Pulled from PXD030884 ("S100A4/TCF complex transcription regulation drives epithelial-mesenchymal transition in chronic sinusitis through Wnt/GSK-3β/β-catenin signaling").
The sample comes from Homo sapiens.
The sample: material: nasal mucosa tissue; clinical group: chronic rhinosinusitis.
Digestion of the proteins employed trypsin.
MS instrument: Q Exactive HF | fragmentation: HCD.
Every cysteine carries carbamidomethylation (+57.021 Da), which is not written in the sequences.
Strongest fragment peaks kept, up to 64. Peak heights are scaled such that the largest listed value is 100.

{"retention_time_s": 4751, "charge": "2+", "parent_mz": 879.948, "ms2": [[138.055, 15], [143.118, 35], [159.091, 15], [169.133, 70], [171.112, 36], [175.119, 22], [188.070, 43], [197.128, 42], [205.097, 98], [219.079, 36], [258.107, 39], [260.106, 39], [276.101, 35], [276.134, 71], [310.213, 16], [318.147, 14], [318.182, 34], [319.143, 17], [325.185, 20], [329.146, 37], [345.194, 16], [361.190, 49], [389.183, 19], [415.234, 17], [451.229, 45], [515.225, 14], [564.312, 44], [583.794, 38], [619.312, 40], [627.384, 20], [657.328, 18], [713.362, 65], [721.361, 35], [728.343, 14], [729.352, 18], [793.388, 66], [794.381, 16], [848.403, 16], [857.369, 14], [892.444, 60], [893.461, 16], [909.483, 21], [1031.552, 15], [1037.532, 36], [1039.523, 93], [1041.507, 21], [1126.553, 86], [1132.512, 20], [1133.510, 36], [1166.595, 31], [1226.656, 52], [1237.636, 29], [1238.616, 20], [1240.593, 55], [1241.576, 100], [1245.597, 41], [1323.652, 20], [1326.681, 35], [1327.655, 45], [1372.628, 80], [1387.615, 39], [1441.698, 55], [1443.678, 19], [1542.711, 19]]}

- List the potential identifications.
  GIFPVLCKDPVQEAW
Confidence: confident
Other contenders: nothing close

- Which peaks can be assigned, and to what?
  a2 at 143.118 | imm W at 159.091 | b2 at 171.112 | y1 at 205.097 | y2 at 276.134 | int. PVL at 310.213 | b3 at 318.182 | int. PVQ at 325.185 | int. QEA at 329.146 | b4 at 415.234 | y4-H2O at 515.225 | b6 at 627.384 | int. PVLCKD at 713.362 | y12^2 at 721.361 | y6 at 729.352 | y9 at 1132.512 | b11 at 1226.656 | y10 at 1245.597 | y12 at 1441.698

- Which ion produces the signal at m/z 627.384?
  m/z 627.384: b6, the first 6 residues (GIFPVL), charge 1+.

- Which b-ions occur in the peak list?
  b2, b3, b4, b6 and b11.

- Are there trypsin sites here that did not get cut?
  1, C-terminal to K8.

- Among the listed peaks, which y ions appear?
  y1, y2, y6, y9, y10 and y12.